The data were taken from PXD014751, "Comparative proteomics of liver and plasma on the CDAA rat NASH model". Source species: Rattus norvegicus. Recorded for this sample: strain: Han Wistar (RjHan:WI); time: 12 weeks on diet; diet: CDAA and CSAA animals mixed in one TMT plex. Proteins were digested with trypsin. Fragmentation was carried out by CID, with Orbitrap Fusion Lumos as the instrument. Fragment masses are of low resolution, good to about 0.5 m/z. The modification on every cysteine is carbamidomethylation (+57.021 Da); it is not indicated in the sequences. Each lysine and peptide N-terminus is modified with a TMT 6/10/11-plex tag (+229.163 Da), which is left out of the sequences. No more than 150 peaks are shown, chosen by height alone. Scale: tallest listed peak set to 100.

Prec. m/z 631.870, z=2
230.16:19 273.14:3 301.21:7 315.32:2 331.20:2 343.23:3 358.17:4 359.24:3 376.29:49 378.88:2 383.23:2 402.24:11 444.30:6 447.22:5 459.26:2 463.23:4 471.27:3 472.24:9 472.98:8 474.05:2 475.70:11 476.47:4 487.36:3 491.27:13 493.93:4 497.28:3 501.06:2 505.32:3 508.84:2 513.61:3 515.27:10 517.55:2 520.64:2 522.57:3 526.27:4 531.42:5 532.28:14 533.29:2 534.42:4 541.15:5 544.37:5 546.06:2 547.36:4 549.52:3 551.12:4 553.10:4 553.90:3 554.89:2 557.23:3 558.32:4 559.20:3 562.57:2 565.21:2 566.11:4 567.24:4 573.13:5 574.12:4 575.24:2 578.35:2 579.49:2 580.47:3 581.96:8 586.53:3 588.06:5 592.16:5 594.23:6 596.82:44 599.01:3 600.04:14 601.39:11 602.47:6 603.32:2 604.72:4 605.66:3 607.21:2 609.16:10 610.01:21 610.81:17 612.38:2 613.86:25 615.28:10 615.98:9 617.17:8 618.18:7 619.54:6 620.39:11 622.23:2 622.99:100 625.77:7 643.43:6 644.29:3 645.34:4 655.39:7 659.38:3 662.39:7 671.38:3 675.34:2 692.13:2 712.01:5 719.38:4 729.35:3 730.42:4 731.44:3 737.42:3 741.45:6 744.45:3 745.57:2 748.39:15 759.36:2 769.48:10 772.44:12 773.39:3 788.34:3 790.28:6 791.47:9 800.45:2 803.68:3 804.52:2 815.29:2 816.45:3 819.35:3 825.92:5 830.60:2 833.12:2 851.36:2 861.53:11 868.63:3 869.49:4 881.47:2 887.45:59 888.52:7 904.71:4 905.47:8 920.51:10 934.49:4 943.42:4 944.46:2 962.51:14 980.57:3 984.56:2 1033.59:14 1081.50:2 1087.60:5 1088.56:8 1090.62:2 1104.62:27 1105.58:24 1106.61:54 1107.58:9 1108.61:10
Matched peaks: 376.29 = y(1) +K, 491.27 = y(2) +D, 620.39 = y(3) +E, 748.39 = y(4) +Q, 861.53 = y(5) +I, 962.51 = y(6) +T, 301.21 = b(1) +A, 402.24 = b(2) +T, 515.27 = b(3) +I, 643.43 = b(4) +Q, 772.44 = b(5) +E, 887.45 = b(6) +D, 730.42 = y(4)-H2O, 497.28 = b(3)-H2O, 869.49 = b(6)-H2O, 487.36 = a(3), 622.99 = p-H2O++, 644.29 = b(4) isotope, 773.39 = b(5) isotope, 888.52 = b(6) isotope
Sequence: ATIQEDK
Estimated confidence: confident
Mods: only the fixed ones | Theoretical neutral mass: 1261.7284 Da | Bond coverage: 6 of 6 | Precursor neutral mass: 1261.725 Da | Cleavage: one end was not made by the enzyme